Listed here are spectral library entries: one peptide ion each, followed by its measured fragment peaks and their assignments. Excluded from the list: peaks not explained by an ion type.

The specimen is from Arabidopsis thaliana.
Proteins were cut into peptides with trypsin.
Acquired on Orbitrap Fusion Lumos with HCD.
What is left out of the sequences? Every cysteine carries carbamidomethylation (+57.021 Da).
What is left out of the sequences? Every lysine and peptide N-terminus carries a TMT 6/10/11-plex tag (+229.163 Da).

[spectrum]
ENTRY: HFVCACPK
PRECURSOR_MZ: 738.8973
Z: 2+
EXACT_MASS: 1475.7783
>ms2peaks
m=110.071;h=5 "imm H"
m=133.043;h=3 "imm C(cam)"
m=230.170;h=100 "cleaved tag"
m=339.235;h=18 "a1"
m=367.230;h=49 "b1"
m=376.277;h=15 "y1"
m=392.109;h=2 "internal CAC"
m=407.177;h=3 "internal FVC"
m=473.329;h=59 "y2"
m=486.303;h=9 "a2"
m=514.298;h=32 "b2"
m=585.372;h=3 "a3"
m=613.367;h=20 "b3"
m=633.359;h=17 "y3"
m=704.397;h=13 "y4"
m=745.399;h=3 "a4"
m=773.398;h=12 "b4"
m=816.438;h=3 "a5"
m=844.434;h=10 "b5"
m=864.427;h=23 "y5"
m=963.494;h=20 "y6"
m=976.468;h=6 "a6"
m=1004.465;h=12 "b6"
m=1110.563;h=22 "y7"
Posterior probability: 0.99

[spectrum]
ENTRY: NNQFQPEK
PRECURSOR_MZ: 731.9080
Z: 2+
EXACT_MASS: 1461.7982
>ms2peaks
m=230.170;h=100 "cleaved tag"
m=316.218;h=8 "a1"
m=344.214;h=17 "b1"
m=376.276;h=59 "y1"
m=430.261;h=4 "a2"
m=458.256;h=12 "b2"
m=558.321;h=14 "a3"
m=586.315;h=30 "b3"
m=602.372;h=80 "y3"
m=712.422;h=5 "y4-H2O"
m=713.408;h=14 "y4-NH3"
m=722.907;h=11 "precursor-H2O++"
m=723.395;h=48 "precursor-NH3++"
m=833.447;h=12 "a5"
m=861.442;h=37 "b5"
m=877.497;h=12 "y5"
m=1005.561;h=5 "y6"
m=1087.537;h=11 "b7"
m=1119.600;h=6 "y7"
Posterior probability: 0.95